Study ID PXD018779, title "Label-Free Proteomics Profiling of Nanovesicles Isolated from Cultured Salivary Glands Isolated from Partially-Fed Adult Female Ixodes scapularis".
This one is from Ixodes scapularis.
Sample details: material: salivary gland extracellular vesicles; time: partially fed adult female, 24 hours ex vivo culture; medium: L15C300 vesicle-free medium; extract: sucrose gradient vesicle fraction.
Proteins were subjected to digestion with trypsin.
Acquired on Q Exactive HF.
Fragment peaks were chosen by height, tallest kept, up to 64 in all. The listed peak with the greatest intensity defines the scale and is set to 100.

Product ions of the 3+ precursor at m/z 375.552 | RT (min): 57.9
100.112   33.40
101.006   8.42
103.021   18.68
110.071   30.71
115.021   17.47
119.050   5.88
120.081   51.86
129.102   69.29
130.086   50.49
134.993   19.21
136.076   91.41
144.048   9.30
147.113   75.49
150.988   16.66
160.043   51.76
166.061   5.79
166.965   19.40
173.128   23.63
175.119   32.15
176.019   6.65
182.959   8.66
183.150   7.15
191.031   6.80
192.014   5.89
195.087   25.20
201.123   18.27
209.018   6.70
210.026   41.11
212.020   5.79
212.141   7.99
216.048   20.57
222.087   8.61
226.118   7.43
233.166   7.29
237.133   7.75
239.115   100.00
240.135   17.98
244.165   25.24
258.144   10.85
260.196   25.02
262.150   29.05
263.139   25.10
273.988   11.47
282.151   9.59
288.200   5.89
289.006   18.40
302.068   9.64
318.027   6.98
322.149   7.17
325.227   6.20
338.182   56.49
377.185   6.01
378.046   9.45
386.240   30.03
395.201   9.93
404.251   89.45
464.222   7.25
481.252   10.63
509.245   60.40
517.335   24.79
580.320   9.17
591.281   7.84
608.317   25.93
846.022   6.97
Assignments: 147.113: y1; 260.196: y2; 404.251: y4; 517.335: y5; 239.115: b2; 338.182: b3; 395.201: b4; 509.245: b5; 608.317: b6; 129.102: y1-H2O; 130.086: y1-NH3; 386.240: y4-H2O; 591.281: b6-NH3; 481.252: b10-NH3++; 580.320: a6; 173.128: int SI-CO; 201.123: int SI; 237.133: int HV; 240.135: int LGS-H2O; 258.144: int LGS; 110.071: immonium H
Interpretation: THVGNVLGSIK
Posterior probability: 0.99
Modified residues: none
Elemental formula: C49H85N15O15
Theoretical neutral mass: 1123.6350 Da
Intensity explained: 51%
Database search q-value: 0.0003
Protein: Reticulon-like protein (A0A4D5RG21)
Taxon: Ixodes scapularis
Order not shown by the fragments: T1-H2, G8-S9